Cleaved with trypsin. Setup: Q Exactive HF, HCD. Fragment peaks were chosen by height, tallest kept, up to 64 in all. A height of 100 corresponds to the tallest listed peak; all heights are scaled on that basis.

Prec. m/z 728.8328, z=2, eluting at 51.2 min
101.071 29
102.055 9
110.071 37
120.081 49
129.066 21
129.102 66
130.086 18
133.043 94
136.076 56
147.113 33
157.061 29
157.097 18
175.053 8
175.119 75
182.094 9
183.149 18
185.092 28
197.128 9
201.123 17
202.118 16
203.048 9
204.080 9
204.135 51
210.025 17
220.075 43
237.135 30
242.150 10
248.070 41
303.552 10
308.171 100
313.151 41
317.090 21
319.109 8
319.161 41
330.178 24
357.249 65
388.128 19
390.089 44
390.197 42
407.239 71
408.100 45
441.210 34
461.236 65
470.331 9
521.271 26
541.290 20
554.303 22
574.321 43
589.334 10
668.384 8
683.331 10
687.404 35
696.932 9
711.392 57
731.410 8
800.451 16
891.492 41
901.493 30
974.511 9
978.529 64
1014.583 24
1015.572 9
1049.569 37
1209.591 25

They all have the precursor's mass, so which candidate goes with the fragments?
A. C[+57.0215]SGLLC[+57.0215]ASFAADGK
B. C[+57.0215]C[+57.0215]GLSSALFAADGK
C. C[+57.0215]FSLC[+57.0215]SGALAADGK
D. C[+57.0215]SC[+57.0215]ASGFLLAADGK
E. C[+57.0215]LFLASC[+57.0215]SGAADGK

Answer D: C[+57.0215]SC[+57.0215]ASGFLLAADGK.

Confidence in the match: 0.99
Explained peaks: 133.043: a1 | 129.102: y1-H2O | 461.236: y5 | 978.529: y10 | 204.135: y2 | 120.081: imm. F | 408.100: b3 | 390.089: b3-H2O | 220.075: a2 | 574.321: y6 | 390.197: y4 | 248.070: b2 | 319.161: y3 | 891.492: y9 | 1049.569: y11 | 687.404: y7 | 147.113: y1 | 1209.591: y12 | 130.086: y1-NH3 | 319.109: internal SC[+57.0215]A